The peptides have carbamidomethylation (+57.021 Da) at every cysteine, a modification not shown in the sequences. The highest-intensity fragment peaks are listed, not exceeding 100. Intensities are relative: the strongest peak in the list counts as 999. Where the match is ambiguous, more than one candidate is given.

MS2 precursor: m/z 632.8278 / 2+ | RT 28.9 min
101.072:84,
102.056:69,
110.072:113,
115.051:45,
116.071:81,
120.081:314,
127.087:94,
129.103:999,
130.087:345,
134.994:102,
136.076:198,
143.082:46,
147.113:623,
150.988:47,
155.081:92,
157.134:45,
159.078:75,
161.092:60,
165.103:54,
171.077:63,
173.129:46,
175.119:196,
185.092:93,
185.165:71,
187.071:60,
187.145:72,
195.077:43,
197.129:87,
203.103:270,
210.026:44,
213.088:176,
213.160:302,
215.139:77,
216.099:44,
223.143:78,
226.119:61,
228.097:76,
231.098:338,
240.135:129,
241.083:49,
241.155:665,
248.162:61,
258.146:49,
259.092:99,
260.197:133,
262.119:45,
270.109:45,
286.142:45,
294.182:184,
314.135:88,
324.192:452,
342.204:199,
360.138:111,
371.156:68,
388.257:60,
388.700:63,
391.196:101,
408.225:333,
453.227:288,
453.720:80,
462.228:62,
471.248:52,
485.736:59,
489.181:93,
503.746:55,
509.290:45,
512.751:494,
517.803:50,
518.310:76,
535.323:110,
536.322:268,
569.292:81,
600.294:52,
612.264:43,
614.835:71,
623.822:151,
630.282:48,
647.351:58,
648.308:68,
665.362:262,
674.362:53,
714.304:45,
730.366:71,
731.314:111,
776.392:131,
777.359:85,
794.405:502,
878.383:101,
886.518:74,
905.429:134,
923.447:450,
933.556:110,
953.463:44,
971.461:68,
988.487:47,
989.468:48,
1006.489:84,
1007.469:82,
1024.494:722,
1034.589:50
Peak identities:
147.113 → y1+ +K
294.182 → y2+ +F
408.225 → y3+ +N
536.322 → y4+ +K
665.362 → y5+ +E
794.405 → y6+ +E
923.447 → y7+ +E
462.228 → y7++
1024.494 → y8+ +T
512.751 → y8++
569.292 → y9++ +I
241.155 → b2+ +[+27.9949]-VI
342.204 → b3+ +T
471.248 → b4+ +E
600.294 → b5+ +E
971.461 → b8+ +EKN
129.103 → y1-H2O+
130.087 → y1-NH3+
391.196 → y3-NH3+
518.310 → y4-H2O+
647.351 → y5-H2O+
776.392 → y6-H2O+
388.700 → y6-H2O++
905.429 → y7-H2O+
1006.489 → y8-H2O+
1007.469 → y8-NH3+
503.746 → y8-H2O++
223.143 → b2-H2O+
324.192 → b3-H2O+
953.463 → b8-H2O+
213.160 → a2+
623.822 → prec-H2O++
187.145 → int(IT-CO)
197.129 → int(IT-H2O)
203.103 → int(TE-CO)
213.088 → int(TE-H2O)
215.139 → int(IT)
231.098 → int(TE)
240.135 → int(EK-H2O)
241.083 → int(EE-H2O)
258.146 → int(EK)
259.092 → int(EE)
262.119 → int(NF)
360.138 → int(TEE)
489.181 → int(TEEE)
102.056 → imm(E)
120.081 → imm(F)
Match: [+27.9949]-VITEEEKNFK
Estimated probability: 0.90
Other contenders: none found
Modified residues: formylation on the N-terminus | Theoretical neutral mass: 1263.6347 Da | Error: +5.0 ppm | Share of listed intensity explained: 71% | Cleavages seen: 9 of 9 | Protein match: Large ribosomal subunit protein eL13 (Rpl13, P47963) | Observed mass: 1263.641 Da

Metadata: Origin (species): Mus musculus. The sample: strain: RAW264.7; material: macrophage cell line whole-cell lysate; time: 20 minutes; extract: anti-Gpr54 immunoprecipitation, on-bead tryptic digest. Enzymatic digestion was performed using trypsin. Fragment spectra were generated by HCD and measured on Q Exactive.